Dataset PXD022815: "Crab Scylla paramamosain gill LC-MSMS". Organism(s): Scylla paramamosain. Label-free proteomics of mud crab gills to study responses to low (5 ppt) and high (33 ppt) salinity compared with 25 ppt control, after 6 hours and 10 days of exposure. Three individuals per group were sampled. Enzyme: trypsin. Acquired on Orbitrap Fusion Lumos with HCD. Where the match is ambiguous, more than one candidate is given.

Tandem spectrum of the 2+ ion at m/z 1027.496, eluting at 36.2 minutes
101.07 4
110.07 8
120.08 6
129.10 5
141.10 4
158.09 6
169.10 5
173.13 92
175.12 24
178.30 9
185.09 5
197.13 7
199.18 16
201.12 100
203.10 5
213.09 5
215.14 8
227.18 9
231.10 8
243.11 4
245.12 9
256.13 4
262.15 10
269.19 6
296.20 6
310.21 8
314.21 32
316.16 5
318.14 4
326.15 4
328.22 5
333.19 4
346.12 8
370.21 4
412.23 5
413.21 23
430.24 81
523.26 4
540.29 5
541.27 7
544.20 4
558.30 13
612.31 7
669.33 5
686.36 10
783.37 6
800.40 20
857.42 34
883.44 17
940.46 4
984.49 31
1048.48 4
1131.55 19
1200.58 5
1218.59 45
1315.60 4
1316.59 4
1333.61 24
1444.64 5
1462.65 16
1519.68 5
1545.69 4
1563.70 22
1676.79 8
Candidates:
* TVLLTEDSFTM(+15.99)NQQPASR (near certain)
Monoisotopic mass: 2052.9786 Da | Matched intensity: 86% | Backbone bonds with an ion: 10 of 17 | Species: Scylla paramamosain | Residues the ladder does not order: T1-V2, L4-F9, T10-M11
Marked peaks: 175.12 y1 +R | 262.15 y2 +S | 333.19 y3 +A | 430.24 y4 +P | 558.30 y5 +Q | 686.36 y6 +Q | 800.40 y7 +N | 1048.48 y9 +TM(+15.99) | 201.12 b2 +TV | 314.21 b3 +L | 158.09 y1-NH3 | 245.12 y2-NH3 | 316.16 y3-NH3 | 412.23 y4-H2O | 413.21 y4-NH3 | 540.29 y5-H2O | 541.27 y5-NH3 | 669.33 y6-NH3 | 783.37 y7-NH3 | 883.44 y8-CH4SO | 984.49 y9-CH4SO | 1131.55 y10-CH4SO | 1218.59 y11-CH4SO | 1333.61 y12-CH4SO | 1462.65 y13-CH4SO | 1563.70 y14-CH4SO | 1676.79 y15-CH4SO | 296.20 b3-H2O | 173.13 a2 | 141.10 int PA-CO | 169.10 int PA | 197.13 int LT-H2O | 199.18 int LL-CO | 203.10 int TE-CO | 213.09 int TE-H2O | 215.14 int LT | 227.18 int LL | 231.10 int TE | 243.11 int NQ | 256.13 int PAS | 310.21 int LLT-H2O | 328.22 int LLT | 346.12 int TED | 101.07 immonium Q | 120.08 immonium F